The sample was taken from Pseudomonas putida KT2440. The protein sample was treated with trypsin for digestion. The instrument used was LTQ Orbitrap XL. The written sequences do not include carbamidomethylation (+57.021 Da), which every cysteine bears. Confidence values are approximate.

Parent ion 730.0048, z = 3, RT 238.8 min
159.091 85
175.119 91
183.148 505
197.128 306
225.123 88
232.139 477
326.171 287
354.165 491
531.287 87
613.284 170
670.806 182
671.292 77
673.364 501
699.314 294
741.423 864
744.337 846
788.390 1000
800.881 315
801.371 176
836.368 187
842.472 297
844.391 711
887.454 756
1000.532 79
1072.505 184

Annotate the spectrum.
y1 +R 175.12
y2 +G 232.14
y7 699.31
y8 +H 836.37
y11++ +FEL 613.28
y12++ +D 670.81
y13++ +F 744.34
y14++ +L 800.88
y15++ +S 844.39
b2 +(pyro)-QL 225.12
b3 +E 354.17
a2 197.13
a3 326.17

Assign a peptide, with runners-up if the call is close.
(pyro)-QLEFSLFDFELHASHGDGR (prob. 0.99)

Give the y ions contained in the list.
y1, y2, y7, y8, y11, y12, y13, y14 and y15.

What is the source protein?
oligopeptidase A (prlC, Q88RN3), residues 552 to 570.

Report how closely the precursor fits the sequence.
Using the theoretical m/z of 730.0080, one obtains an error of -4.4 ppm.